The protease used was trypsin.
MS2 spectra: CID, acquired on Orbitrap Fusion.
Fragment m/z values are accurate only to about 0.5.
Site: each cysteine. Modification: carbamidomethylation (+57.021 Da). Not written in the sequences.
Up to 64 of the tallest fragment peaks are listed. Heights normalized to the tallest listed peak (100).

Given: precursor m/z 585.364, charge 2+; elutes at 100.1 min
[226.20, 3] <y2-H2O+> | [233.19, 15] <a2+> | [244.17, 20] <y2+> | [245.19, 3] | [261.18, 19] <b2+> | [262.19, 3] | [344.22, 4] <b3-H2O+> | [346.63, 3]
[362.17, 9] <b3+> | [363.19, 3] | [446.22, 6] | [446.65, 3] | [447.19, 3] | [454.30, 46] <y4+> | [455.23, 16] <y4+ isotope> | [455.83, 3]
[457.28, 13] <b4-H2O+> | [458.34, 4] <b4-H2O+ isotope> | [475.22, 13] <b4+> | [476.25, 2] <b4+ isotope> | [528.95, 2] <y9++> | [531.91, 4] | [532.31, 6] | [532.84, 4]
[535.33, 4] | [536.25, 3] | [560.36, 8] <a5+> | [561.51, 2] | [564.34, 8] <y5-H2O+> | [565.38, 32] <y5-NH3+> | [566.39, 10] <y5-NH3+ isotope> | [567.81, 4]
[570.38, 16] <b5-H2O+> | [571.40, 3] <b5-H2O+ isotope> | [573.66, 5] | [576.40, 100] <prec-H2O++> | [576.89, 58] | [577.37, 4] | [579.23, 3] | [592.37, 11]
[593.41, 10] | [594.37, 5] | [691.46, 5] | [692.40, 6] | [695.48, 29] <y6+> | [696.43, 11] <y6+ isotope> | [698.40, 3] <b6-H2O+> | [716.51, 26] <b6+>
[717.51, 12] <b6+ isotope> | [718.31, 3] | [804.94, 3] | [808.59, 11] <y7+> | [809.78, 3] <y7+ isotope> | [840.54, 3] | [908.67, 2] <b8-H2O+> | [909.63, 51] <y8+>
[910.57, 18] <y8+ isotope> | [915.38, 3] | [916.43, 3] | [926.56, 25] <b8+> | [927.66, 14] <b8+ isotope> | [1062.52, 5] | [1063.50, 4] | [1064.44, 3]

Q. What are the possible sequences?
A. LFTLLQPLPK (0.99)

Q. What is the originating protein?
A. adenosine deaminase (AB1Y20_019026, A0AB34JTG5), residues 79 to 88.